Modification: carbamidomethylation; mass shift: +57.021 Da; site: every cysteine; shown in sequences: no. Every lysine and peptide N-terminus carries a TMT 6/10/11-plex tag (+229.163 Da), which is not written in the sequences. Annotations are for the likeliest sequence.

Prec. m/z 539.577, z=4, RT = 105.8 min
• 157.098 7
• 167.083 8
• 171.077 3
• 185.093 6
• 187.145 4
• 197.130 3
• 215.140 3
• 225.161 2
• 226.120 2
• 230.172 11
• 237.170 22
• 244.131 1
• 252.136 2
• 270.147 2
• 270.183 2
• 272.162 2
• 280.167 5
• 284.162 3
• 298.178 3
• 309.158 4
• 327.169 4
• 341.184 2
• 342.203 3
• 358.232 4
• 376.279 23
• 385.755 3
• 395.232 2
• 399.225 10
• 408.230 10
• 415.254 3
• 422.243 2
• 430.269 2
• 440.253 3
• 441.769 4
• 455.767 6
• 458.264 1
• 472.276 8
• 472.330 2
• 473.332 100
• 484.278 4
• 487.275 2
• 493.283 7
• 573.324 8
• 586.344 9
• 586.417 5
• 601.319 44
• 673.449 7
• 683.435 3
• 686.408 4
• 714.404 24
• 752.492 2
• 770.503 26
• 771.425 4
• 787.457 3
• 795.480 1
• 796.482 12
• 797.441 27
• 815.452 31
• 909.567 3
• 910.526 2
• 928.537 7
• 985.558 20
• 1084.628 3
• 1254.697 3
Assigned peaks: 376.28 = y1 +K, 473.33 = y2 +P, 237.17 = y2++, 586.42 = y3 +L, 673.45 = y4 +S, 770.50 = y5 +P, 385.76 = y5++, 358.23 = b1 +Q, 415.25 = b2 +G, 472.28 = b3 +G, 601.32 = b4 +E, 714.40 = b5 +L, 815.45 = b6 +T, 928.54 = b7 +I, 985.56 = b8 +G, 1084.63 = b9 +V, 752.49 = y5-H2O, 797.44 = b6-H2O, 910.53 = b7-H2O, 1254.70 = b11-H2O, 573.32 = a4, 686.41 = a5, 787.46 = a6, 157.10 = int(GV), 167.08 = int(PS-H2O), 185.09 = int(PS), 187.15 = int(LT-CO), 197.13 = int(LT-H2O), 215.14 = int(LT), 226.12 = int(GVS-H2O), 244.13 = int(GVS), 270.18 = int(IGV), 272.16 = int(TIG), 280.17 = int(LPS-H2O), 298.18 = int(LPS), 395.23 = int(PSLP), 399.23 = int(STLP), 230.17 = intact tag
Ranking: {"QGGELTIGVSTLPSLPK": "confident, 99%"}
Chemical formula: C91[13C]8H169N21[15N]2O29
Theoretical neutral mass: 2154.2666 Da
Backbone bonds with an ion: 14 of 16
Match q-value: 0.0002
Observed mass: 2154.279 Da
Residues whose order the peaks leave open: S10-L12

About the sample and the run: The biological source of the sample is Desulfitobacterium hafniense DCB-2. Recorded for this sample: strain: DCB-2; material: cells; extract: OFF-Gel peptide fraction; fraction: 07. Digest: trypsin. Acquired on Orbitrap Fusion Lumos with HCD.